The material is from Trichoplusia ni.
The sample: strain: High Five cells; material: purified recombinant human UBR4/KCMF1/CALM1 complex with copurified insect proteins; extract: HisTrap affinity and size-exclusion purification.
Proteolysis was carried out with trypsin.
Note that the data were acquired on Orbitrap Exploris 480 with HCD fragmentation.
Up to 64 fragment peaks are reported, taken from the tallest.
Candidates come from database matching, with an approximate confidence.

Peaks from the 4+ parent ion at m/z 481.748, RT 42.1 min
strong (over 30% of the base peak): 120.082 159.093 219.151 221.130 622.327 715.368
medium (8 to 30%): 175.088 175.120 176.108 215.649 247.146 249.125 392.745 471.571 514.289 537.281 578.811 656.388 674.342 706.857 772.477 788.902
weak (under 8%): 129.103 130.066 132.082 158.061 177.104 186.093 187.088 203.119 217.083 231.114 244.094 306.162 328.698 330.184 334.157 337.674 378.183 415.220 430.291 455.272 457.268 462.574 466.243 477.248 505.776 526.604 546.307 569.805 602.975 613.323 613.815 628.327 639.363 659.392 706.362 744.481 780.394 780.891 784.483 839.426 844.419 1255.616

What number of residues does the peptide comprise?
Residue count: 15.

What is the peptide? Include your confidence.
VFTFWSENEKPEVRR
Certainty: high

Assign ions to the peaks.
- 120.08: imm. F
- 159.09: imm. W
- 175.12: y1
- 215.65: y3++
- 217.08: internal SE
- 219.15: a2
- 221.13: internal FT-CO
- 231.11: internal FT-H2O
- 244.09: internal EN
- 247.15: b2
- 249.13: internal FT
- 306.16: internal FW-CO
- 328.70: y5++
- 330.18: b3-H2O
- 334.16: internal FW
- 392.75: y6++
- 415.22: y10+++
- 430.29: y3
- 457.27: y7++
- 477.25: y11+++
- 505.78: y8-NH3++
- 514.29: y8++
- 569.81: y9-H2O++
- 578.81: y9++
- 613.32: y10-H2O++
- 613.82: y10-NH3++
- 622.33: y10++
- 639.36: y5-NH3
- 656.39: y5
- 706.36: y11-H2O++
- 706.86: y11-NH3++
- 715.37: y11++
- 780.39: y12-NH3++
- 780.89: y12-NH3++ iso1
- 784.48: y6
- 788.90: y12++
- 839.43: y13++

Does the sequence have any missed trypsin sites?
Count: 1. Location: after R14.

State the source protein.
Sequestosome-1-like isoform X1 (LOC113496361, A0A7E5VT66), residues 9 to 23.

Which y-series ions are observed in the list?
y1, y3, y5, y6, y7, y8, y9, y10, y11, y12 and y13.

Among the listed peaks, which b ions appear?
b2.